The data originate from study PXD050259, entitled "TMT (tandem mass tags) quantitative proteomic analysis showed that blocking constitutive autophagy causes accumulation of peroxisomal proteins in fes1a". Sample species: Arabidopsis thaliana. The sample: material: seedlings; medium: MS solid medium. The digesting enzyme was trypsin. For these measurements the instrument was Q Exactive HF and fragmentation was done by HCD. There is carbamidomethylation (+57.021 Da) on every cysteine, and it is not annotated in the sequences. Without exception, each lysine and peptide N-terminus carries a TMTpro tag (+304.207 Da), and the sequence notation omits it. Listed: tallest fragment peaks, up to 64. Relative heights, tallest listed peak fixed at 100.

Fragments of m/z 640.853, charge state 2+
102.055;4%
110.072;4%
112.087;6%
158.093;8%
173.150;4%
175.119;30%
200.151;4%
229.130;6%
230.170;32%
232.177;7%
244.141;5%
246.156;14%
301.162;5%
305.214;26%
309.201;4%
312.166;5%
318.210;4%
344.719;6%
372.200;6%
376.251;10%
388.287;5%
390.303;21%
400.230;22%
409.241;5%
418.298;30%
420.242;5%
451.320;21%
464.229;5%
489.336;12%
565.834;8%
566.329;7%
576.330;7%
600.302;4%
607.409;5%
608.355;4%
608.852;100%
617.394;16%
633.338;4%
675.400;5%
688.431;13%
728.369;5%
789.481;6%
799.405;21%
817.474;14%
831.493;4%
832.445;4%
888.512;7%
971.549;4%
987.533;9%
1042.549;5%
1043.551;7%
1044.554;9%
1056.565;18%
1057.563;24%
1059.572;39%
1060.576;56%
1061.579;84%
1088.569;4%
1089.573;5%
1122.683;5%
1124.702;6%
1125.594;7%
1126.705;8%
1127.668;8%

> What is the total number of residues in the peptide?
9 residues.

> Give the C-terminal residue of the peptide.
Arginine [R].

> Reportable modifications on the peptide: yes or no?
Reportable modification: yes; oxidation on M7.

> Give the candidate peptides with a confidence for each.
IAQAEAM[Oxidation]AR
Assignment confidence: high, 99%

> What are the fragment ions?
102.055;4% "imm E"
110.072;4% "?"
112.087;6% "imm R-17"
158.093;8% "y1-17"
173.150;4% "?"
175.119;30% "y1"
200.151;4% "?"
229.130;6% "y2-17"
230.170;32% "?"
232.177;7% "?"
244.141;5% "?"
246.156;14% "y2"
301.162;5% "?"
305.214;26% "whole tag"
309.201;4% "?"
312.166;5% "?"
318.210;4% "?"
344.719;6% "?"
372.200;6% "?"
376.251;10% "?"
388.287;5% "?"
390.303;21% "a1"
400.230;22% "y4-64"
409.241;5% "?"
418.298;30% "b1"
420.242;5% "?"
451.320;21% "?"
464.229;5% "y4"
489.336;12% "b2"
565.834;8% "?"
566.329;7% "?"
576.330;7% "?"
600.302;4% "?"
607.409;5% "?"
608.355;4% "?"
608.852;100% "prec-64(2+)"
617.394;16% "b3"
633.338;4% "?"
675.400;5% "?"
688.431;13% "b4"
728.369;5% "y7-64"
789.481;6% "a5"
799.405;21% "y8-64"
817.474;14% "b5"
831.493;4% "?"
832.445;4% "?"
888.512;7% "b6"
971.549;4% "b7-64"
987.533;9% "?"
1042.549;5% "?"
1043.551;7% "?"
1044.554;9% "?"
1056.565;18% "?"
1057.563;24% "?"
1059.572;39% "?"
1060.576;56% "?"
1061.579;84% "?"
1088.569;4% "b8-18"
1089.573;5% "b8-18+i"
1122.683;5% "?"
1124.702;6% "?"
1125.594;7% "?"
1126.705;8% "?"
1127.668;8% "?"

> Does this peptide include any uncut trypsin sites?
Zero.

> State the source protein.
Small ribosomal subunit protein bS1c (RPS1, Q93VC7), residues 363 to 371; the same sequence is also encoded elsewhere (other genes: 1).

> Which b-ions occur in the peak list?
b1, b2, b3, b4, b5 and b6.

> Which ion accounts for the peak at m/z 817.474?
That's b5 at m/z 817.474, in other words the first 5 residues (IAQAE), charge 1+.